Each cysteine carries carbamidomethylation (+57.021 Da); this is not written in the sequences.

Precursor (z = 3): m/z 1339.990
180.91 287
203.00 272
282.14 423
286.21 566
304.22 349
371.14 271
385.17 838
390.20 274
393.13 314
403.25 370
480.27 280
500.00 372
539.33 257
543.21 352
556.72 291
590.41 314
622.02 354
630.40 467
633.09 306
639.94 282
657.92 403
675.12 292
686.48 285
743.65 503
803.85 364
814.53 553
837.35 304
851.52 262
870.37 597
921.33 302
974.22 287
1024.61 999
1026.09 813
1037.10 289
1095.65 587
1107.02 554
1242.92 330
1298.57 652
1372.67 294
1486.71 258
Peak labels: y3 +THK at 385.17, y5 +AS at 543.21, y6 +S at 630.40, y7 +L at 743.65, y8 +A at 814.53, y10 +PI at 1024.61, y11 +A at 1095.65, y12 +F at 1242.92, y12 2+ at 622.02, y13 2+ +E at 686.48, y14 +D at 1486.71, b3 +TDS at 304.22, b3-H2O at 286.21
Proposed sequence: TDSLTGEDSLLDCSLLSNPTADLLDEFAPIALSASTHK
Confidence: 90%
PTMs: only the fixed ones; Calculated mass: 4016.9412 Da; Bonds covered: 11 of 37; From protein: AP2-associated protein kinase 1 (Aak1, P0C1X8); Residues: 857-894; Precursor neutral mass: 4016.948 Da

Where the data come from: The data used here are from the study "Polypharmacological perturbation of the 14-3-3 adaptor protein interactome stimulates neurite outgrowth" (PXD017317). The specimen is from Rattus norvegicus. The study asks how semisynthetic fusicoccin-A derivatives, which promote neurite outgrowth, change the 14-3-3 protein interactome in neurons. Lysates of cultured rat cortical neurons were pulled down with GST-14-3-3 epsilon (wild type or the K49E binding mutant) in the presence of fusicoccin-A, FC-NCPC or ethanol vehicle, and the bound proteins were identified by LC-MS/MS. The sample: material: cortical neuron lysate; time: 7 days in vitro; extract: GST-14-3-3 epsilon pull-down. The digesting enzyme was trypsin. The measurements were made on Orbitrap Fusion. Fragment masses are of low resolution, good to about 0.5 m/z.